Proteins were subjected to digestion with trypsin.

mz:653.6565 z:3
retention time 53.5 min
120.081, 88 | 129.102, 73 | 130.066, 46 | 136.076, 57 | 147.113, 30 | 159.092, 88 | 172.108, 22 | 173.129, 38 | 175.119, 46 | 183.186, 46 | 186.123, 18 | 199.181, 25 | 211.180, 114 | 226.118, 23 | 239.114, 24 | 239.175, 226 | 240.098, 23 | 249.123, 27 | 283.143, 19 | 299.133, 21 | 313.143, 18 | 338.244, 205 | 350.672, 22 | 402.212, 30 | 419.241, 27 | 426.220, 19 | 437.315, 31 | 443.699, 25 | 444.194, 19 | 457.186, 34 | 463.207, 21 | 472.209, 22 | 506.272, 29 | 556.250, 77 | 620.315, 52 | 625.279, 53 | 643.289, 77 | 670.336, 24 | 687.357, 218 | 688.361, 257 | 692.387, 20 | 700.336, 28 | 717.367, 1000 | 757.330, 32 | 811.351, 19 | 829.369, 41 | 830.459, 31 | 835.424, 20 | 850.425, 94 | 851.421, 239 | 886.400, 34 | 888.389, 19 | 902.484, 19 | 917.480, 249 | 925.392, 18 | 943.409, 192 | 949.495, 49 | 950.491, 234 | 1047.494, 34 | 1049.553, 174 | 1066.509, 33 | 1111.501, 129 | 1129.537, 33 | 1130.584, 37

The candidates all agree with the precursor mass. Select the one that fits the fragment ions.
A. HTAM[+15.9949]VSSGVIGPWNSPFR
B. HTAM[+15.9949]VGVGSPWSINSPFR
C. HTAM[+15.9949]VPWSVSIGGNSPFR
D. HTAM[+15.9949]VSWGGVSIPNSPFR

The peptide is HTAM[+15.9949]VSWGGVSIPNSPFR (D). How many b and y ions match? 10 for A, 8 for B, 8 for C and 18 for D.

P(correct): 99%
Assignments:
175.119 → y1 +R
419.241 → y3 +PF
506.272 → y4 +S
620.315 → y5 +N
717.367 → y6 +P
830.459 → y7 +I
917.480 → y8 +S
1130.584 → y11 +GGV
239.114 → b2 +HT
457.186 → b4 +AM[+15.9949]
556.250 → b5 +V
643.289 → b6 +S
829.369 → b7 +W
886.400 → b8 +G
443.699 → b8²⁺
943.409 → b9 +G
472.209 → b9²⁺
670.336 → b13²⁺
402.212 → y3-NH3
700.336 → y6-NH3
350.672 → y6-NH3²⁺
625.279 → b6-H2O
313.143 → b6-H2O²⁺
811.351 → b7-H2O
925.392 → b9-H2O
463.207 → b9-H2O²⁺
1111.501 → b11-H2O
299.133 → int PNS
120.081 → imm F
159.092 → imm W